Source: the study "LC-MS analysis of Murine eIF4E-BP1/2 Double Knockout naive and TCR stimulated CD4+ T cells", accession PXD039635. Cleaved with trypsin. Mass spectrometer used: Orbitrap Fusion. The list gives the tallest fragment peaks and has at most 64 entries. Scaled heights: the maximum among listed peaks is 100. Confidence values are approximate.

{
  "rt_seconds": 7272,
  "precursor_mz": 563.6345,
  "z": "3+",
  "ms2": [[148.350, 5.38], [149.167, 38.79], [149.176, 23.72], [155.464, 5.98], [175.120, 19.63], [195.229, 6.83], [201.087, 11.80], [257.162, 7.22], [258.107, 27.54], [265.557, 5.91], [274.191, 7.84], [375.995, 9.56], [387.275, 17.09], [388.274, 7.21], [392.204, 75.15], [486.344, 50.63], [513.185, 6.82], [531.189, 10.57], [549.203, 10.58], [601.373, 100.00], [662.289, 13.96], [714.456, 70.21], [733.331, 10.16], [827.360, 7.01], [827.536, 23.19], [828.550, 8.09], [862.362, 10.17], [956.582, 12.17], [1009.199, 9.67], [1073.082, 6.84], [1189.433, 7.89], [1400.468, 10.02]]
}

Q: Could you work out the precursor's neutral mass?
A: 1687.882 Da, the result of (m/z minus 1.00728) times 3.

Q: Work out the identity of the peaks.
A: 175.12 is y1 | 201.09 is int(AE) | 257.16 is y2-NH3 | 274.19 is y2 | 387.28 is y3 | 486.34 is y4 | 531.19 is b5-H2O | 549.20 is b5 | 601.37 is y5 | 662.29 is b6 | 714.46 is y6 | 733.33 is b7 | 827.54 is y7 | 862.36 is b8 | 956.58 is y8

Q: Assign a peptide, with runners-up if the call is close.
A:
1. SC(+58.01)QTALAEILDVLVR (secure, 99%)

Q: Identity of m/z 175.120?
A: At m/z 175.120 the ion is y1, which denotes the last residue (R), charge 1+.

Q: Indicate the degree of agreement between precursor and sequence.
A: Calculated m/z 563.6344 implies an error of +0.1 ppm.

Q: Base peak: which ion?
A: m/z 601.373, ion y5, the last 5 residues (DVLVR), charge 1+.

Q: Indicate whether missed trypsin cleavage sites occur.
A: No missed sites.